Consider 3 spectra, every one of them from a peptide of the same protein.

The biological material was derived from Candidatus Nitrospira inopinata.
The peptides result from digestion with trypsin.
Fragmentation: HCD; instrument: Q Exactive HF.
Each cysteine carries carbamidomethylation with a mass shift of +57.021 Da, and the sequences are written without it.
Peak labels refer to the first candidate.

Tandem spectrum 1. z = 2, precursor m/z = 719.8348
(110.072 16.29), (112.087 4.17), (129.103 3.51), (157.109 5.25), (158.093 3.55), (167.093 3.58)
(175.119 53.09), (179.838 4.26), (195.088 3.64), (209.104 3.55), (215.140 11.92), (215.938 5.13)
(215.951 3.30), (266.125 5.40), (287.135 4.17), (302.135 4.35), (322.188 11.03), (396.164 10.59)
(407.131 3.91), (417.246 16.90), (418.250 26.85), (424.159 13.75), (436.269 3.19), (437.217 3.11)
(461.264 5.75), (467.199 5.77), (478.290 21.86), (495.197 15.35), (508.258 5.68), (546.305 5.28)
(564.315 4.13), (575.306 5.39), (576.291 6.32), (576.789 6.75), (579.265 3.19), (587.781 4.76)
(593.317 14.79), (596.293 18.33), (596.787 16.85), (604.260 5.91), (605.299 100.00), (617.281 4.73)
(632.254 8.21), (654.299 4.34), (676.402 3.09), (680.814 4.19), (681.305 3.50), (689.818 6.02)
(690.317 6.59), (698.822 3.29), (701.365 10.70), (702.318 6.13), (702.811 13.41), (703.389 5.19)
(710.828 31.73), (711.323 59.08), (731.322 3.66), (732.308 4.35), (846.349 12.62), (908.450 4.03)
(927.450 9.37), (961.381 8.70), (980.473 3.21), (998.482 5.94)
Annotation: H immonium 110.072 | R-NH3 immonium 112.087 | y1-H2O+ 157.109 | y1-NH3+ 158.093 | int(GH-CO) 167.093 | y1+ 175.119 | int(GH) 195.088 | int(HA) 209.104 | int(GHA) 266.125 | y2+ 322.188 | a4+ 396.164 | b4-NH3+ 407.131 | b4+ 424.159 | y3-NH3+ 461.264 | a5+ 467.199 | y3+ 478.290 | b5+ 495.197 | y8++ 508.258 | y4-H2O+ 575.306 | y4-NH3+ 576.291 | y9++ 576.789 | y4+ 593.317 | y10-H2O++ 596.293 | y10-NH3++ 596.787 | a6+ 604.260 | y10++ 605.299 | b6+ 632.254 | y11-NH3++ 654.299 | precursor-H2O++ 710.828 | precursor-NH3++ 711.323 | b7+ 731.322 | b8+ 846.349 | y7-NH3+ 927.450 | b9+ 961.381 | y8-NH3+ 998.482
Sequence: NDGHAHVDDRFR
Match probability: 99%

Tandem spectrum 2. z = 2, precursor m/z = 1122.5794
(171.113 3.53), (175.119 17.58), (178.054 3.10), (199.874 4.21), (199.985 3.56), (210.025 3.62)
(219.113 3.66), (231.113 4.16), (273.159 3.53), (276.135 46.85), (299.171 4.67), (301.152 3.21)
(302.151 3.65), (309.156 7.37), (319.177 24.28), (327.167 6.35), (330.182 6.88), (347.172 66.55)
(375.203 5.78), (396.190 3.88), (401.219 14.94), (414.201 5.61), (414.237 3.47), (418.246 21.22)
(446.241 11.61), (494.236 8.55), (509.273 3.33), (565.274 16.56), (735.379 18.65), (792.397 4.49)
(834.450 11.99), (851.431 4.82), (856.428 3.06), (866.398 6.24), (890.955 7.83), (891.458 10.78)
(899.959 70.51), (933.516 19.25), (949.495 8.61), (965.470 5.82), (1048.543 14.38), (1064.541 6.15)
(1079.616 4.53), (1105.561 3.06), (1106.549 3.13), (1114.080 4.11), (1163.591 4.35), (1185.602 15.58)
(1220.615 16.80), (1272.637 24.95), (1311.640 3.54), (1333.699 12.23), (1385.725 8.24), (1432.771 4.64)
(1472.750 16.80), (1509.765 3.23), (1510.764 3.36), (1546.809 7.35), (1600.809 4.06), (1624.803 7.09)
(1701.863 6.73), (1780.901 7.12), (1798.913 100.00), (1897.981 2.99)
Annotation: int(AV) 171.113 | y1+ 175.119 | int(FA) 219.113 | b3+ 276.135 | int(GIAG) 299.171 | int(PTQ-H2O) 309.156 | a4+ 319.177 | int(PTQ) 327.167 | b4+ 347.172 | int(GFAV) 375.203 | int(PTQS) 414.201 | a5+ 418.246 | b5+ 446.241 | y4+ 494.236 | y5+ 565.274 | y7+ 735.379 | y15-NH3++ 792.397 | y8+ 834.450 | y16++ 851.431 | y17-H2O++ 890.955 | y17-H2O++ 13C 891.458 | y17++ 899.959 | y9+ 933.516 | y18++ 949.495 | y10+ 1048.543 | y11+ 1185.602 | y12+ 1272.637 | b13+ 1311.640 | y13+ 1385.725 | y14+ 1472.750 | b15+ 1509.765 | b15+ 13C 1510.764 | y15+ 1600.809 | y16+ 1701.863 | y17-H2O+ 1780.901 | y17+ 1798.913 | y18+ 1897.981
Sequence: AGFAVPTQSLSHDVVGIAGFDR
Match probability: 99%

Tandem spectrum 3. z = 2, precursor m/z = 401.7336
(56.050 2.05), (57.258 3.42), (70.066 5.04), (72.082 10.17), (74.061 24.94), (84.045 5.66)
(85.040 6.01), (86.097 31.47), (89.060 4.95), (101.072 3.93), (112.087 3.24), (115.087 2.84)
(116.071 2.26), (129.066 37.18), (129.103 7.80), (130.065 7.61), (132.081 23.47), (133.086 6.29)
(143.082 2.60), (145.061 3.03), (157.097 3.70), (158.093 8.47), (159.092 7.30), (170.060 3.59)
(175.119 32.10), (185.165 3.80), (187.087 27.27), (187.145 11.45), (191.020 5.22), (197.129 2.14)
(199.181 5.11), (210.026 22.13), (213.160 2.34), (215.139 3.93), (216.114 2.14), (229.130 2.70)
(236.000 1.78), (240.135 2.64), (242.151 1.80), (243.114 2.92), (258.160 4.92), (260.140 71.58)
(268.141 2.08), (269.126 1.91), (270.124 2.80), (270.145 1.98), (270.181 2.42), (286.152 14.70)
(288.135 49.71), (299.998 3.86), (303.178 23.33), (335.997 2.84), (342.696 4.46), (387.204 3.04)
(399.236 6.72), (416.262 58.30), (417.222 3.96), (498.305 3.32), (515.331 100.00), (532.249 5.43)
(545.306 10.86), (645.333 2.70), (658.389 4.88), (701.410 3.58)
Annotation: V immonium 72.082 | a1+ 74.061 | L/I immonium 86.097 | int(GA-CO) 101.072 | R-NH3 immonium 112.087 | int(GA) 129.066 | y1-NH3+ 158.093 | W immonium 159.092 | y1+ 175.119 | int(VL-CO) 185.165 | int(VL) 213.160 | y2-NH3+ 229.130 | int(LGA) 242.151 | a2+ 260.140 | b2-H2O+ 270.124 | int(VLG) 270.181 | y3-NH3+ 286.152 | b2+ 288.135 | y3+ 303.178 | y6-NH3++ 342.696 | b3+ 387.204 | y4-NH3+ 399.236 | y4+ 416.262 | y5-NH3+ 498.305 | y5+ 515.331 | y6+ 701.410
Sequence: TWVLGAR
Match probability: 99%

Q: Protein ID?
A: Outer membrane protein beta-barrel domain-containing protein (NITINOP_1187, A0A0S4KX02).

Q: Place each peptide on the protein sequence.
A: TWVLGAR (44-50), AGFAVPTQSLSHDVVGIAGFDR (51-72), NDGHAHVDDRFR (195-206).

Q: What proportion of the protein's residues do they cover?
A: 41 of the 225 residues, or 18%.